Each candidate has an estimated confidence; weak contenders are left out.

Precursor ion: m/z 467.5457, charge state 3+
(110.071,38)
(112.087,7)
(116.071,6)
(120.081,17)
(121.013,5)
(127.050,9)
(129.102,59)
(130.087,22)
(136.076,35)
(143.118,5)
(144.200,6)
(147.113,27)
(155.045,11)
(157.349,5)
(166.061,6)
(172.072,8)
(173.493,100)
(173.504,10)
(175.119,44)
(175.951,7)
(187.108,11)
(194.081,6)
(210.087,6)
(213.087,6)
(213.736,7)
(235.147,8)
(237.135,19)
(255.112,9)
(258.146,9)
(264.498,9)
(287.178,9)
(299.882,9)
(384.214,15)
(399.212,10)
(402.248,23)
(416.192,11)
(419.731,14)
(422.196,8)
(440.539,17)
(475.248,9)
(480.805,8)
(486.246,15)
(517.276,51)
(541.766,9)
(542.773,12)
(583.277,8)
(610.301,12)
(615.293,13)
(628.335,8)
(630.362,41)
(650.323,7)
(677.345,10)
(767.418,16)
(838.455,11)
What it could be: {"GNM[+15.9949]DEAHIDQVR": "firm, 99%"}
PTMs: oxidation on M3
Elemental formula: C55H89N19O22S
Mass error: +0.2 ppm
Matched intensity: 35%
Species: Homo sapiens
Precursor neutral mass: 1399.615 Da
Stretches of unproven order: G1-N2, D4-E5, Q10-V11
Annotated peaks: 110.07 = imm H, 112.09 = imm R-NH3, 155.05 = b2-NH3, 172.07 = b2, 175.12 = y1, 255.11 = b3-CH4SO, 384.21 = y6^2, 402.25 = y3, 419.73 = y7^2, 475.25 = y8-H2O^2, 517.28 = y4, 541.77 = y9^2, 630.36 = y5, 767.42 = y6, 838.46 = y7

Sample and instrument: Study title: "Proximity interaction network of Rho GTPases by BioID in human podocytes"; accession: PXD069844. This one is from Homo sapiens. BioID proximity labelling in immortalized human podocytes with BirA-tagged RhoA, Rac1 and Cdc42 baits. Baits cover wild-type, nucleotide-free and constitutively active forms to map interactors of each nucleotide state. The sample: material: immortalized podocytes, streptavidin pulldown; treatment: BioID bait Cdc42; genotype: wild type. The enzyme used for digestion was trypsin. Note that the instrument was Orbitrap Fusion.